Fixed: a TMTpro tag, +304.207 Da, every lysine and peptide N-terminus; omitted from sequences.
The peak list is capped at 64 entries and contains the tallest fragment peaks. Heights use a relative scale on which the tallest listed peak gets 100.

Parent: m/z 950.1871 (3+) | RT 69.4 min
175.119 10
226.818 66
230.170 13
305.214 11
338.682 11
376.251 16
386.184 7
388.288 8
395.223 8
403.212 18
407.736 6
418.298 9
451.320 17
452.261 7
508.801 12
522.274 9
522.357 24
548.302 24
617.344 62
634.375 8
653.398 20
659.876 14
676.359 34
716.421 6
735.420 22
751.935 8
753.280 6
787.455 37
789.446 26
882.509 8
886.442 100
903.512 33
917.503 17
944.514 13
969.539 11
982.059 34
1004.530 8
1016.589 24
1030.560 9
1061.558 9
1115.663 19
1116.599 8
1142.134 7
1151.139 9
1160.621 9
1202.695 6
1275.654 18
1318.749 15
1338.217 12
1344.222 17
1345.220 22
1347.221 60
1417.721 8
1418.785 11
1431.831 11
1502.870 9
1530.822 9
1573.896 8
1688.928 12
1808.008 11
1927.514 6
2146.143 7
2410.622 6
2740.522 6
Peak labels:
175.119 y1
305.214 cleaved tag
376.251 b1
386.184 y3-17
403.212 y3
548.302 b3
617.344 y5
659.876 y9^2
676.359 b4
716.421 y10^2
751.935 y11^2
787.455 y12^2
789.446 b5
886.442 y8
917.503 b6
944.514 precursor-17^3
982.059 b14^2
1004.530 b7
1030.560 y17^2
1061.558 b8
1116.599 b17^2
1142.134 y19-18^2
1151.139 y19^2
1160.621 b9
1275.654 b10
1318.749 y9
1417.721 b12
1431.831 y10
1502.870 y11
1530.822 b13
1573.896 y12
1688.928 y13
Top hit: AGDQIQSGVDAAIKPGN[Deamidated]TLPMR
Confidence: 99%
Elemental formula: C110[13C]14H208N30[15N]4O39S; Theoretical neutral mass: 2847.5410 Da; Mass error: -0.5 ppm; Intensity explained: 54%; Backbone bonds with an ion: 16 of 21; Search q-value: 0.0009

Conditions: Enzyme: trypsin. Mass spectrometer: Orbitrap Fusion Lumos.